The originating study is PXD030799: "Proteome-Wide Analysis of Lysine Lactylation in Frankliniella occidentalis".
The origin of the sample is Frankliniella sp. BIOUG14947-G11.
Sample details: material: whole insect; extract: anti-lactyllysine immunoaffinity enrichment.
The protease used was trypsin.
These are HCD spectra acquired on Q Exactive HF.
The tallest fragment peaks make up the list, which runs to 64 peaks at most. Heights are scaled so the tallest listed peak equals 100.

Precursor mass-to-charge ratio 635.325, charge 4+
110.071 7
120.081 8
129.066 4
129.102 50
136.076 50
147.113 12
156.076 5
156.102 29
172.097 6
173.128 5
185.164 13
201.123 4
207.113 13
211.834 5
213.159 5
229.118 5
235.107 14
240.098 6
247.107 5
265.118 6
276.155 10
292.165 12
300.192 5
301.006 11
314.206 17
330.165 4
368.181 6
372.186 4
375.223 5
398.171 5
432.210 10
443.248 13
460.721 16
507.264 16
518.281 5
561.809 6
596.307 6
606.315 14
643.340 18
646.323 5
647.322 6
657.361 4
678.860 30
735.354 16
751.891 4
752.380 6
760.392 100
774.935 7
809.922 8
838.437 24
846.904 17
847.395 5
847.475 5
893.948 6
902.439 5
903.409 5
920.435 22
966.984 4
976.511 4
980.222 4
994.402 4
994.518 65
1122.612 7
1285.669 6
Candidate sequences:
#1 LK[+72.0211]EYEQGVYAYKPHIEELEK: tentative
Observed mass: 2537.271 Da
Peak assignments: 147.11 is y1+, 276.16 is y2+, 518.28 is y4+, 647.32 is y5+, 994.52 is y8+, 1122.61 is y9+, 561.81 is y9++, 1285.67 is y10+, 643.34 is y10++, 678.86 is y11++, 760.39 is y12++, 507.26 is y12+++, 809.92 is y13++, 838.44 is y14++, 966.98 is y16++, 314.21 is b2+, 443.25 is b3+, 606.32 is b4+, 735.35 is b5+, 368.18 is b5++, 432.21 is b6++, 920.44 is b7+, 460.72 is b7++, 129.10 is y1-H2O+, 976.51 is y8-H2O+, 893.95 is y15-NH3++, 903.41 is b7-NH3+, 207.11 is int YA-CO, 235.11 is int YA, 292.17 is int YK, 330.17 is int K[+72.0211]E, 398.17 is int YAY, 110.07 is Imm-H, 136.08 is Imm-Y